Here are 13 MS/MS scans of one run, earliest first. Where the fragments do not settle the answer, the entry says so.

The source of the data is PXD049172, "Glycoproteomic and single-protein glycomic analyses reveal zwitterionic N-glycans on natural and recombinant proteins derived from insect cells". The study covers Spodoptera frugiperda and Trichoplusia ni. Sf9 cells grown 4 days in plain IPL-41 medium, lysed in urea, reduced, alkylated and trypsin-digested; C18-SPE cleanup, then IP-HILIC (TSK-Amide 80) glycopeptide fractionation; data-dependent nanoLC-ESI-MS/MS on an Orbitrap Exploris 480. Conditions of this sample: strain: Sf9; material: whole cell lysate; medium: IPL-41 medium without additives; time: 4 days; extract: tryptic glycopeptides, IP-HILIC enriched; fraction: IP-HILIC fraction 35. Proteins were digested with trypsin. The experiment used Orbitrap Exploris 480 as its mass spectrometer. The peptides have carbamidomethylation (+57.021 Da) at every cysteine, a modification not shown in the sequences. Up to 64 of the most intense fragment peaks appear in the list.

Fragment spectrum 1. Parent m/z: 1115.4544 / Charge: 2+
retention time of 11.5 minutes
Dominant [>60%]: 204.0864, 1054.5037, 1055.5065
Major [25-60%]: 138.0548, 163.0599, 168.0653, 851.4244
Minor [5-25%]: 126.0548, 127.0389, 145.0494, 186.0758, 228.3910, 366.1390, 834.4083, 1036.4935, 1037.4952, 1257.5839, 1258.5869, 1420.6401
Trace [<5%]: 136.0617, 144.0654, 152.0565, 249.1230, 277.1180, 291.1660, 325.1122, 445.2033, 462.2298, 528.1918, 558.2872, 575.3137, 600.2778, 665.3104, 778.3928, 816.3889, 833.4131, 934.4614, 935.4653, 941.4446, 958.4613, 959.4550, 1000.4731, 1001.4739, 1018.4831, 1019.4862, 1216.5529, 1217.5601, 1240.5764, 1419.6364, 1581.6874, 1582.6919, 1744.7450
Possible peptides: {"EFLGN(+1378.48)GSK": "90%"}
Modified residues: an N-glycan of composition HexNAc2Hex6 on N5 | Intensity explained: 69% | Bonds covered: 3 of 7 | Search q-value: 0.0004 | Measured neutral mass: 2228.894 Da
What each peak is: 138.0548 oxonium HexNAc fragment, 144.0654 oxonium HexNAc fragment, 168.0653 oxonium HexNAc-2H2O, 186.0758 oxonium HexNAc-H2O, 204.0864 oxonium HexNAc, 249.1230 a2, 277.1180 b2, 291.1660 y3, 366.1390 oxonium HexHexNAc, 445.2033 y5-NH3, 462.2298 y5, 528.1918 oxonium Hex2HexNAc, 558.2872 y6-NH3, 575.3137 y6, 600.2778 b6-H2O, 851.4244 Y0, 1054.5037 Y1, 1055.5065 Y1 M+1, 1257.5839 Y2, 1419.6364 Y3, 1581.6874 Y4

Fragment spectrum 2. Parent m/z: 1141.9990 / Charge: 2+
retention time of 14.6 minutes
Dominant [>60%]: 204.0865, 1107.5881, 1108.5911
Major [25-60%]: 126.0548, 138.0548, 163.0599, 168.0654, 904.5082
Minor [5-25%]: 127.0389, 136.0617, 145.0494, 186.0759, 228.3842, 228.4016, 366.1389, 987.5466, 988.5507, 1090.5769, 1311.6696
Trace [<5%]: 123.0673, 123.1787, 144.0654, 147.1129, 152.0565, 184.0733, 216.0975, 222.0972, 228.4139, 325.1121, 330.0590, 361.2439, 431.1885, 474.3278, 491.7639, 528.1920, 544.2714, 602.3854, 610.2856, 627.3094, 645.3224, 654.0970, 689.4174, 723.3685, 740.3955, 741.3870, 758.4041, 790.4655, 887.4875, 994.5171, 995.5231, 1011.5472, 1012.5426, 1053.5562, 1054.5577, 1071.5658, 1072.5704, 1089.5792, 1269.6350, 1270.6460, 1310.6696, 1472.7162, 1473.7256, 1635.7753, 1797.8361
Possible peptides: {"N(+1378.48)TSQLTLK": "90%"}
Modified residues: an N-glycan of composition HexNAc2Hex6 on N1 | Intensity explained: 69% | Bonds covered: 7 of 7 | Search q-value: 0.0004 | From protein: alpha-1,2-Mannosidase (LOC118277199, A0A9R0DGD9) | Species: Spodoptera frugiperda | Measured neutral mass: 2281.983 Da
What each peak is: 138.0548 oxonium HexNAc fragment, 144.0654 oxonium HexNAc fragment, 147.1129 y1, 168.0654 oxonium HexNAc-2H2O, 186.0759 oxonium HexNAc-H2O, 204.0865 oxonium HexNAc, 216.0975 b2, 361.2439 y3, 366.1389 oxonium HexHexNAc, 431.1885 b4, 474.3278 y4, 528.1920 oxonium Hex2HexNAc, 544.2714 b5, 602.3854 y5, 627.3094 b6-H2O, 645.3224 b6, 689.4174 y6, 740.3955 b7-H2O, 758.4041 b7, 790.4655 y7, 904.5082 Y0, 1107.5881 Y1, 1108.5911 Y1 M+1, 1310.6696 Y2, 1472.7162 Y3

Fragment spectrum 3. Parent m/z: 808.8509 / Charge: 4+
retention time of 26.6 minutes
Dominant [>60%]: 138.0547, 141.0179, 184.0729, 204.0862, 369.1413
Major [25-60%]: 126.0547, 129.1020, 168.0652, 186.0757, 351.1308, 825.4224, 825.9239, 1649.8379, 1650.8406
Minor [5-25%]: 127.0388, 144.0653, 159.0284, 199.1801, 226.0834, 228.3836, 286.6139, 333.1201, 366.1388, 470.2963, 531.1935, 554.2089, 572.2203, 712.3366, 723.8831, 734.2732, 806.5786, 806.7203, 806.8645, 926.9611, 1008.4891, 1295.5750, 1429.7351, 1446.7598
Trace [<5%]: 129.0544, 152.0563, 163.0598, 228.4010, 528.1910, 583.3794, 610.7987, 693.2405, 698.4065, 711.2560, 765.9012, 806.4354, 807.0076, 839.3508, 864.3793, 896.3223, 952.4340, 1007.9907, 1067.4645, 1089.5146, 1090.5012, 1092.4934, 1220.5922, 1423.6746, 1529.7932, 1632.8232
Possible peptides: unassigned
Measured neutral mass: 3231.374 Da

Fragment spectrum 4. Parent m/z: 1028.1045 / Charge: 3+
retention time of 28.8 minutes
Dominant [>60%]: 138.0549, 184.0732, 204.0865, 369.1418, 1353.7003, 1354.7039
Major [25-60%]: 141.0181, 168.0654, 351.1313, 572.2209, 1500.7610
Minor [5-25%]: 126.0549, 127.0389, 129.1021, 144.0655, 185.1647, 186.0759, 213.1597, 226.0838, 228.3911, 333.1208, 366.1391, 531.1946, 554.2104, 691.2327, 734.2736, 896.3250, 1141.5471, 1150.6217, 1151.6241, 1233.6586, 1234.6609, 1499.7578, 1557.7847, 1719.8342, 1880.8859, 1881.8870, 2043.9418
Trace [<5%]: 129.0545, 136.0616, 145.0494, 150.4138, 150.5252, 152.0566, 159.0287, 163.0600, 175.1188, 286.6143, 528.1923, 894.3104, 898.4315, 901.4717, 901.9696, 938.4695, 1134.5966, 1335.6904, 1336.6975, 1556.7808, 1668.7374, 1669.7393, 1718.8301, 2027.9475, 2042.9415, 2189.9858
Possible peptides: {"VISGVSN(+1930.69)FTAR with an M+1 precursor": "90%"}
Modified residues: an N-glycan of composition HexNAc4Hex6Fuc1 on N7 | Intensity explained: 48% | Bonds covered: 2 of 10 | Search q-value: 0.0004 | From protein: Protein Skeletor, isoforms B/C isoform X1 (LOC118270244, A0A9R0D688) | Species: Spodoptera frugiperda | Measured neutral mass: 3081.292 Da (M+1 peak)
What each peak is: 138.0549 oxonium HexNAc fragment, 144.0655 oxonium HexNAc fragment, 168.0654 oxonium HexNAc-2H2O, 175.1188 y1, 185.1647 a2, 186.0759 oxonium HexNAc-H2O, 204.0865 oxonium HexNAc, 213.1597 b2, 366.1391 oxonium HexHexNAc, 528.1923 oxonium Hex2HexNAc, 938.4695 y9, 1150.6217 Y0, 1151.6241 Y0 M+1, 1353.7003 Y1, 1354.7039 Y1 M+1, 1499.7578 Y1+Fuc, 1500.7610 Y1+Fuc M+1, 1556.7808 Y2, 1557.7847 Y2 M+1, 1718.8301 Y3, 1719.8342 Y3 M+1, 1880.8859 Y4, 1881.8870 Y4 M+1, 2042.9415 Y5, 2043.9418 Y5 M+1

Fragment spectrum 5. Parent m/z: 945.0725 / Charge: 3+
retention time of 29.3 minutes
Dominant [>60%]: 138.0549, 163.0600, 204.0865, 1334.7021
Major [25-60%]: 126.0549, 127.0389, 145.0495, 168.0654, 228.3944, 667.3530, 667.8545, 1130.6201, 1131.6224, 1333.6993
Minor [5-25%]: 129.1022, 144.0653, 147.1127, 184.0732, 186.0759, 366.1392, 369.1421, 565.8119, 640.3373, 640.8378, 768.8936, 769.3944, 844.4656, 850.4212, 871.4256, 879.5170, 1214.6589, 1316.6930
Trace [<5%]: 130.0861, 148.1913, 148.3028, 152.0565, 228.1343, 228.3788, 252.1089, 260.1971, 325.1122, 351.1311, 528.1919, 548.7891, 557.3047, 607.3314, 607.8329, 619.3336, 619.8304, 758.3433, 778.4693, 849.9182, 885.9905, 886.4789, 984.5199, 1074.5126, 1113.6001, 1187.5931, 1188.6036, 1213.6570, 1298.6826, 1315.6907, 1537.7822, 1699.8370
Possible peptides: {"N(+1702.58)HTYELLIK": "90%"}
Modified residues: an N-glycan of composition HexNAc2Hex8 on N1 | Intensity explained: 60% | Bonds covered: 5 of 8 | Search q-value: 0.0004 | Measured neutral mass: 2832.196 Da
What each peak is: 129.1022 y1-H2O, 130.0861 y1-NH3, 138.0549 oxonium HexNAc fragment, 144.0653 oxonium HexNAc fragment, 147.1127 y1, 168.0654 oxonium HexNAc-2H2O, 186.0759 oxonium HexNAc-H2O, 204.0865 oxonium HexNAc, 252.1089 b2, 260.1971 y2, 366.1392 oxonium HexHexNAc, 528.1919 oxonium Hex2HexNAc, 565.8119 Y0++, 667.3530 Y1++, 667.8545 Y1++ M+1, 758.3433 b6, 768.8936 Y2++, 769.3944 Y2++ M+1, 778.4693 y6, 849.9182 Y3++, 850.4212 Y3++ M+1, 871.4256 b7, 879.5170 y7, 984.5199 b8, 1130.6201 Y0, 1131.6224 Y0 M+1, 1333.6993 Y1, 1334.7021 Y1 M+1

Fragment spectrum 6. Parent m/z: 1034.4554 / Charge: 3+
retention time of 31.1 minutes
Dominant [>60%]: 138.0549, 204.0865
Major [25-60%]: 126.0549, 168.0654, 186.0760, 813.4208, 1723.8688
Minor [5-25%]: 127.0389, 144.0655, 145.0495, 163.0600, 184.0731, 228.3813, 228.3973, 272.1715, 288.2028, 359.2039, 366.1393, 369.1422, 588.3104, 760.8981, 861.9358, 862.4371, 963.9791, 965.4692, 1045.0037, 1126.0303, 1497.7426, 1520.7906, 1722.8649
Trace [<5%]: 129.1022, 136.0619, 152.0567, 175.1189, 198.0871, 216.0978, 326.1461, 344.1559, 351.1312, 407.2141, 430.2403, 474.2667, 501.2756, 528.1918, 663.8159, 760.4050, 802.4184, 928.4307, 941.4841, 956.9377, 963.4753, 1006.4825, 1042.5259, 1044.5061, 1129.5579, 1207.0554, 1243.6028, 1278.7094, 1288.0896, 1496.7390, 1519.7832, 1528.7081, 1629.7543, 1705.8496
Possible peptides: {"KAAAN(+1581.56)VTQFDADLR": "90%"}
Modified residues: an N-glycan of composition HexNAc3Hex6 on N5 | Intensity explained: 58% | Bonds covered: 4 of 13 | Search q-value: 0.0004 | Measured neutral mass: 3100.344 Da
What each peak is: 138.0549 oxonium HexNAc fragment, 144.0655 oxonium HexNAc fragment, 168.0654 oxonium HexNAc-2H2O, 175.1189 y1, 186.0760 oxonium HexNAc-H2O, 204.0865 oxonium HexNAc, 288.2028 y2, 366.1393 oxonium HexHexNAc, 474.2667 y4, 528.1918 oxonium Hex2HexNAc, 760.4050 Y0++, 861.9358 Y1++, 862.4371 Y1++ M+1, 963.4753 Y2++, 963.9791 Y2++ M+1, 965.4692 y8, 1044.5061 Y3++, 1045.0037 Y3++ M+1, 1519.7832 Y0, 1520.7906 Y0 M+1, 1722.8649 Y1, 1723.8688 Y1 M+1

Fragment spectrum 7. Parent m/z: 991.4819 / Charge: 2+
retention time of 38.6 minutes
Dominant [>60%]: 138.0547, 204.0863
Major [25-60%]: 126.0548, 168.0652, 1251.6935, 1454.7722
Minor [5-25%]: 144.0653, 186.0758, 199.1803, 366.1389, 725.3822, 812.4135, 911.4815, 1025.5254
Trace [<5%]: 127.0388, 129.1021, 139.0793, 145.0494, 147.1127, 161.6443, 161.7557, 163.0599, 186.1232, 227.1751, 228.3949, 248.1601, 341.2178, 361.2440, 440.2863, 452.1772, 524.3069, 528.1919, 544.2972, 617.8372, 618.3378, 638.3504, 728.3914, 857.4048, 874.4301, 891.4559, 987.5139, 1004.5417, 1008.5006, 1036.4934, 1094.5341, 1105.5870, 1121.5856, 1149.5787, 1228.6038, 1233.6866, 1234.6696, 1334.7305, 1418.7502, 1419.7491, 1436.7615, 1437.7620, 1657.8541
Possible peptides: {"LLN(+730.26)VSSNYLTK": "90%"}
Modified residues: an N-glycan of composition HexNAc2Hex2 on N3 | Intensity explained: 82% | Bonds covered: 9 of 10 | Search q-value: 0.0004 | Measured neutral mass: 1980.949 Da
What each peak is: 129.1021 y1-H2O, 138.0547 oxonium HexNAc fragment, 144.0653 oxonium HexNAc fragment, 147.1127 y1, 168.0652 oxonium HexNAc-2H2O, 186.0758 oxonium HexNAc-H2O, 199.1803 a2, 204.0863 oxonium HexNAc, 227.1751 b2, 248.1601 y2, 341.2178 b3, 361.2440 y3, 366.1389 oxonium HexHexNAc, 440.2863 b4, 452.1772 SSNY internal, 524.3069 y4, 528.1919 oxonium Hex2HexNAc, 638.3504 y5, 725.3822 y6, 728.3914 b7, 812.4135 y7, 874.4301 b8-NH3, 891.4559 b8, 911.4815 y8, 987.5139 b9-NH3, 1004.5417 b9, 1008.5006 y9-NH3, 1025.5254 y9, 1105.5870 b10, 1121.5856 y10-NH3, 1251.6935 Y0, 1454.7722 Y1, 1657.8541 Y2

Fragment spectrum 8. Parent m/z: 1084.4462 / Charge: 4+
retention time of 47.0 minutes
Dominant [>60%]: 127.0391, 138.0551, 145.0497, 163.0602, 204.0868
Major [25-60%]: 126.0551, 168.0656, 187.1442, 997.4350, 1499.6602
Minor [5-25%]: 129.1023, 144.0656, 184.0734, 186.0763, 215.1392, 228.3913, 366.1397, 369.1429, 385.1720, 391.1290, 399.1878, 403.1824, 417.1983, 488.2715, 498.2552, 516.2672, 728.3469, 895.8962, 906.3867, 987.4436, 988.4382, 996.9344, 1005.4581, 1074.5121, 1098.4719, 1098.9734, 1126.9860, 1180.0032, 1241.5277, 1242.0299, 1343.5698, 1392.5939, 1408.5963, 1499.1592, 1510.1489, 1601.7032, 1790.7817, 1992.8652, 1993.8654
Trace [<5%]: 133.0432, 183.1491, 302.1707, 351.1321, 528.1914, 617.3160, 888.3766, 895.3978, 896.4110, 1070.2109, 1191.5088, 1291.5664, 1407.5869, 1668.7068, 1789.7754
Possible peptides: no reliable match
Measured neutral mass: 4333.756 Da

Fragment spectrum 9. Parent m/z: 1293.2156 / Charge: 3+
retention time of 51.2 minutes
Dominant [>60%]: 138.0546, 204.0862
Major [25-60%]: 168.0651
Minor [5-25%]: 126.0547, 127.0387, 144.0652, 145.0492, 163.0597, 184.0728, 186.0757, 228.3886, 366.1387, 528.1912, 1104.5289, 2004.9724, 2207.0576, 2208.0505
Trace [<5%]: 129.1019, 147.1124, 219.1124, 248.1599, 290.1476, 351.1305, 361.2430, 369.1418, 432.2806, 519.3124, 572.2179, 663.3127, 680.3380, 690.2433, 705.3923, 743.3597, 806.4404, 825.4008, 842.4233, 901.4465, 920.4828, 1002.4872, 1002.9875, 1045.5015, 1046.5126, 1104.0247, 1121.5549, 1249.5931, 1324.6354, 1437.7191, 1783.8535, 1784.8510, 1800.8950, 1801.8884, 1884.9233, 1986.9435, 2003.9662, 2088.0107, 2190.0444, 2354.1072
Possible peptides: {"AFAYNLSNNTWSAITK carrying about 2077 Da of N-glycan of unsettled composition": "90%"}
Measured neutral mass: 3876.625 Da
What each peak is: 129.1019 y1-H2O, 138.0546 oxonium HexNAc fragment, 144.0652 oxonium HexNAc fragment, 147.1124 y1, 168.0651 oxonium HexNAc-2H2O, 186.0757 oxonium HexNAc-H2O, 204.0862 oxonium HexNAc, 219.1124 b2, 248.1599 y2, 290.1476 b3, 361.2430 y3, 366.1387 oxonium HexHexNAc, 432.2806 y4, 519.3124 y5, 528.1912 oxonium Hex2HexNAc, 663.3127 b6-NH3, 680.3380 b6, 705.3923 y6, 806.4404 y7, 920.4828 y8, 1002.4872 Y1++, 1002.9875 Y1++ M+1, 1104.0247 Y2++, 1104.5289 y10-NH3, 1121.5549 y10, 1800.8950 Y0, 1801.8884 Y0 M+1, 2003.9662 Y1, 2004.9724 Y1 M+1, 2207.0576 Y2, 2208.0505 Y2 M+1

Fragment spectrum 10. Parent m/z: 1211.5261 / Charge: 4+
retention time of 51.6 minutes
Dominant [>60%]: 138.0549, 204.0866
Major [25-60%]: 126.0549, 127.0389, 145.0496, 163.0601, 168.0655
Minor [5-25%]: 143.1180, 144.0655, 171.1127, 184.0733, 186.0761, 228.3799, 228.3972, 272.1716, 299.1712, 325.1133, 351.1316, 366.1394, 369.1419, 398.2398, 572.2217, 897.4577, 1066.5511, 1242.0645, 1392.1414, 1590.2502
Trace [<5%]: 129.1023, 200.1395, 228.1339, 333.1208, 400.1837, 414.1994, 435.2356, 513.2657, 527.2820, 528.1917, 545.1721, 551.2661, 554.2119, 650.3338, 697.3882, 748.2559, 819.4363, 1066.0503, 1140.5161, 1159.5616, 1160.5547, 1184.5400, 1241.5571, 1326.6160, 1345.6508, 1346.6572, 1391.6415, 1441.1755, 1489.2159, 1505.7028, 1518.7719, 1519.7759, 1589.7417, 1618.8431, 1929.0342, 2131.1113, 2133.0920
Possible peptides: unknown
Measured neutral mass: 4842.075 Da

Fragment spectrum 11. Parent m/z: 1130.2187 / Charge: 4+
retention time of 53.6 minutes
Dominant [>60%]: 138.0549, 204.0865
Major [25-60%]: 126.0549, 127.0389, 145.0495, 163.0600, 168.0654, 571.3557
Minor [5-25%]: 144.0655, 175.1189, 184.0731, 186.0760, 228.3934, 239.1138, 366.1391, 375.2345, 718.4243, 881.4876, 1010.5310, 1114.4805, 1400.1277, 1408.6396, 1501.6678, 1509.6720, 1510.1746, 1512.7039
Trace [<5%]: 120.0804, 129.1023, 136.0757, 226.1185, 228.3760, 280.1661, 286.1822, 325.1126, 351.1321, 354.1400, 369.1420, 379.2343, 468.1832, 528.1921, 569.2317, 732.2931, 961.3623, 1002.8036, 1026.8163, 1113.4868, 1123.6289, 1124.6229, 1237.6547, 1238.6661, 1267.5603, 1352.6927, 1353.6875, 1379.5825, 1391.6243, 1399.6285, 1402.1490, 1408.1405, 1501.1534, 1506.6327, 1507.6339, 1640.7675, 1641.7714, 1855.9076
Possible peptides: {"THDNTYN(+1702.58)DTLQCDNIEYFPVTVR": "90%"}
Modified residues: an N-glycan of composition HexNAc2Hex8 on N7 | Intensity explained: 60% | Bonds covered: 16 of 22 | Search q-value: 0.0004 | Measured neutral mass: 4516.846 Da
What each peak is: 120.0804 F immonium, 136.0757 Y immonium, 138.0549 oxonium HexNAc fragment, 144.0655 oxonium HexNAc fragment, 168.0654 oxonium HexNAc-2H2O, 175.1189 y1, 186.0760 oxonium HexNAc-H2O, 204.0865 oxonium HexNAc, 239.1138 b2, 286.1822 y5++, 354.1400 b3, 366.1391 oxonium HexHexNAc, 375.2345 y3, 468.1832 b4, 528.1921 oxonium Hex2HexNAc, 569.2317 b5, 571.3557 y5, 718.4243 y6, 732.2931 b6, 881.4876 y7, 961.3623 b8, 1010.5310 y8, 1237.6547 y10, 1238.6661 y10 M+1, 1352.6927 y11, 1353.6875 y11 M+1, 1408.1405 Y0++, 1509.6720 Y1++, 1510.1746 Y1++ M+1, 1512.7039 y12, 1640.7675 y13, 1641.7714 y13 M+1

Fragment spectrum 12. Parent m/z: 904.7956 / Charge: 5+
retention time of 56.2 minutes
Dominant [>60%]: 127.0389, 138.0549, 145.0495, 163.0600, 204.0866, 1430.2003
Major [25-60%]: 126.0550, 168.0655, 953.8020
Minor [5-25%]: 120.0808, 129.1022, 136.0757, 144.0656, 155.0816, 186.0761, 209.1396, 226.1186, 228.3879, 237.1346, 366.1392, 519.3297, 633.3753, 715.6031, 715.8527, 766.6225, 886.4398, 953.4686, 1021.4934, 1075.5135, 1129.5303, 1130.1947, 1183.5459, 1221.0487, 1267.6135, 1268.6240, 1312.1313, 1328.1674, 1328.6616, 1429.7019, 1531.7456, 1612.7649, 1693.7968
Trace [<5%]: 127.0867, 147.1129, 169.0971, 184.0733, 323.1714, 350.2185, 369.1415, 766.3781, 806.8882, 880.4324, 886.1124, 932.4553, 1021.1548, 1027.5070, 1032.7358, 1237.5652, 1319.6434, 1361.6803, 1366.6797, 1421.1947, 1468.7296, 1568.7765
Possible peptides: {"HVICTSFN(+1864.63)KTTVTCMLENPFKK": "90%"}
Modified residues: an N-glycan of composition HexNAc2Hex9 on N8 | Intensity explained: 47% | Bonds covered: 8 of 21 | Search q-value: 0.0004 | Measured neutral mass: 4518.942 Da
What each peak is: 120.0808 F immonium, 129.1022 y1-H2O, 138.0549 oxonium HexNAc fragment, 144.0656 oxonium HexNAc fragment, 147.1129 y1, 168.0655 oxonium HexNAc-2H2O, 186.0761 oxonium HexNAc-H2O, 204.0866 oxonium HexNAc, 209.1396 a2, 237.1346 b2, 350.2185 b3, 366.1392 oxonium HexHexNAc, 519.3297 y4, 633.3753 y5, 953.4686 Y1+++, 953.8020 Y1+++ M+1, 1021.1548 Y2+++, 1267.6135 y10, 1268.6240 y10 M+1, 1328.1674 Y0++, 1328.6616 Y0++ M+1, 1366.6797 y11, 1429.7019 Y1++, 1430.2003 Y1++ M+1, 1568.7765 y13

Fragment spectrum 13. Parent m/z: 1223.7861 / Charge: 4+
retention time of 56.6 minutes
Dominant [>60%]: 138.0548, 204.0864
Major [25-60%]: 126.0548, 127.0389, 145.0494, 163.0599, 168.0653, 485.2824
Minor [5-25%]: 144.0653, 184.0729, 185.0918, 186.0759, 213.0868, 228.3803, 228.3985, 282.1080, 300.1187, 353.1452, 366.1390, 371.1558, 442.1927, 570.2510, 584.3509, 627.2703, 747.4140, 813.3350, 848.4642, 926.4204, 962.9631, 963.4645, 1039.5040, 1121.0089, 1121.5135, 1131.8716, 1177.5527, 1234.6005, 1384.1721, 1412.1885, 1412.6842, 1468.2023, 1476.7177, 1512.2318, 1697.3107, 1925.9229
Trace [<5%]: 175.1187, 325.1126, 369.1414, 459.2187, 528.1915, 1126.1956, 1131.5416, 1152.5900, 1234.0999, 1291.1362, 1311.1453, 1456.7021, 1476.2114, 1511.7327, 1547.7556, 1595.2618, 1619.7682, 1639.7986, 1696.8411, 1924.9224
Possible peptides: {"DPSAAQGGEIILGGSDPAHYSGN(+1702.58)FTYVPVNR": "90%"}
Modified residues: an N-glycan of composition HexNAc2Hex8 on N23 | Intensity explained: 58% | Bonds covered: 15 of 30 | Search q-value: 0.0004 | Measured neutral mass: 4891.115 Da
What each peak is: 138.0548 oxonium HexNAc fragment, 144.0653 oxonium HexNAc fragment, 168.0653 oxonium HexNAc-2H2O, 175.1187 y1, 185.0918 a2, 186.0759 oxonium HexNAc-H2O, 204.0864 oxonium HexNAc, 213.0868 b2, 282.1080 b3-H2O, 300.1187 b3, 353.1452 b4-H2O, 366.1390 oxonium HexHexNAc, 371.1558 b4, 442.1927 b5, 485.2824 y4, 528.1915 oxonium Hex2HexNAc, 570.2510 b6, 584.3509 y5, 627.2703 b7, 747.4140 y6, 813.3350 b9, 848.4642 y7, 926.4204 b10, 1039.5040 b11, 1131.5416 Y1+++, 1131.8716 Y1+++ M+1, 1152.5900 b12, 1595.2618 Y0++